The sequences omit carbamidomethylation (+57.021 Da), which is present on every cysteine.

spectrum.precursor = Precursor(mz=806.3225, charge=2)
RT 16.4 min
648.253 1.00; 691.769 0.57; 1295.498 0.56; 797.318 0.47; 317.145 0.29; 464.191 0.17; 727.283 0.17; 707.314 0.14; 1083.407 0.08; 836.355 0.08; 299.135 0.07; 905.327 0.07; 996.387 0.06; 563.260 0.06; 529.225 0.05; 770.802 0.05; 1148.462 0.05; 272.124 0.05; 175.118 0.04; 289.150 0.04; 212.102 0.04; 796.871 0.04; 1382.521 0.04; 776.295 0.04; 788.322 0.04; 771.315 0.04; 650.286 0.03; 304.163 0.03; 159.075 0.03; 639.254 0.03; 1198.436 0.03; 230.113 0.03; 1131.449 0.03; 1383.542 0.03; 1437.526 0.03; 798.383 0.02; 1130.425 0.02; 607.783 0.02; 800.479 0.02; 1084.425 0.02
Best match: ASASPDSCEGSVCER
Posterior probability: 99%
Molecular formula: C60H98N20O28S2
Share of listed intensity explained: 93%
Bonds covered: 14 of 14
Precursor neutral mass: 1610.630 Da
Residues the ladder does not order: none
What each peak is: y1 +R = 175.118, y2 +E = 304.163, y3 +C = 464.191, y4 +V = 563.260, y5 +S = 650.286, y6 +G = 707.314, y7 +E = 836.355, y8 +C = 996.387, y9 +S = 1083.407, y10 +D = 1198.436, y11 +P = 1295.498, y11++ = 648.253, y12 +S = 1382.521, y12++ = 691.769, y13++ +A = 727.283, y14++ +S = 770.802, b2 +AS = 159.075, b3 +A = 230.113, b4 +S = 317.145, b6 +PD = 529.225, b8 +SC = 776.295, b9 +E = 905.327, b12 +GSV = 1148.462, b14 +CE = 1437.526, y11-H2O++ = 639.254, b3-H2O = 212.102, b4-H2O = 299.135, a4 = 289.150, precursor-H2O++ = 797.318

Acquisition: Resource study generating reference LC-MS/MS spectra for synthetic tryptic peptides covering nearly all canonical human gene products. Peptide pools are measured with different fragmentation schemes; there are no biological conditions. Sample conditions: run type: standard. The technique used to fragment the peptides was HCD. The sample consists of synthetic peptides.